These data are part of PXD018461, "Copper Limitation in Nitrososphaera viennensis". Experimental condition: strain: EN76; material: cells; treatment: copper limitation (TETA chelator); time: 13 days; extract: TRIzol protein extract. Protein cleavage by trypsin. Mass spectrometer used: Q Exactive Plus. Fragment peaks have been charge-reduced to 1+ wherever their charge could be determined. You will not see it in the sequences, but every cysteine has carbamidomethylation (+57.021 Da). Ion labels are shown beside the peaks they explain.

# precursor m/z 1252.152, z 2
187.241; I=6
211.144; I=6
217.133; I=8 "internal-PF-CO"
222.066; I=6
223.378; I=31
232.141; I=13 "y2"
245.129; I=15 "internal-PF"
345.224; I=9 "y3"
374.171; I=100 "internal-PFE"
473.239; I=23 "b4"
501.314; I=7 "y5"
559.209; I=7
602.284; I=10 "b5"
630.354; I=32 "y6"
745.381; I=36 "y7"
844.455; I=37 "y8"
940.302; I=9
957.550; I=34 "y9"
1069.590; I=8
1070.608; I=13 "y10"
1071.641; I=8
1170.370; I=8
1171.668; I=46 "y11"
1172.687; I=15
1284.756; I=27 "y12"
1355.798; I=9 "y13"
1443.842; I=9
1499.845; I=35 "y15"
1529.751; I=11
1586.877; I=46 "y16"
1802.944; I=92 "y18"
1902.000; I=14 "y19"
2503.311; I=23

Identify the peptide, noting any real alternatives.
EVPFEVSESGSAITLLVDEGVIGR (almost certain)

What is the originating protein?
Putative PilT domain protein/Type II secretion system protein E (NVIE_007780, A0A060HP73), residues 532 to 555.

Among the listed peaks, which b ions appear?
b4 and b5.

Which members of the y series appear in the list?
y2, y3, y5, y6, y7, y8, y9, y10, y11, y12, y13, y15, y16, y18 and y19.